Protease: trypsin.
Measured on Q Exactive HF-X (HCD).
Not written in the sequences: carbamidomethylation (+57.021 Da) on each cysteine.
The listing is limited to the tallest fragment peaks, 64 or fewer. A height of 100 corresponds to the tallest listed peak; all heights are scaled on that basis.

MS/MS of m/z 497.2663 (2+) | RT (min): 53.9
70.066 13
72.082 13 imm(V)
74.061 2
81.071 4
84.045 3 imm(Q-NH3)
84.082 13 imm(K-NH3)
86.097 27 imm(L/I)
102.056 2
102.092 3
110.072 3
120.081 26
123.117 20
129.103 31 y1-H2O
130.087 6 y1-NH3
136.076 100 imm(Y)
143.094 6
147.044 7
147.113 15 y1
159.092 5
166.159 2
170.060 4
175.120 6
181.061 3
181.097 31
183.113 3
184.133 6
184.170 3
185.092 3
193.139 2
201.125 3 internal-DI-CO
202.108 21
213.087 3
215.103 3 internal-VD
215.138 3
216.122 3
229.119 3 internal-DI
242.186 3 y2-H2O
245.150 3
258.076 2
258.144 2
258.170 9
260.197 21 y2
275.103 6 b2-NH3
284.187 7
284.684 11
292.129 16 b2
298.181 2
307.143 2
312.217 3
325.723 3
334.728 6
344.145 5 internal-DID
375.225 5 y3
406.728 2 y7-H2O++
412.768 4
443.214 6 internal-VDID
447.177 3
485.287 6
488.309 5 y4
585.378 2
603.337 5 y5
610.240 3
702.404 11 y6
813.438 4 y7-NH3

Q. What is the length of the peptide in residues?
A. Residue count: 8.

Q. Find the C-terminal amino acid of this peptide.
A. Lysine (K)

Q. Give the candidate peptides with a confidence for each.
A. YQVDIDLK, 0.99

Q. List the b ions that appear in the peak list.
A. b2.

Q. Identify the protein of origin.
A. 60S ribosomal protein L27 (Esi_0016_0132, D7FLL5), residues 104 to 111.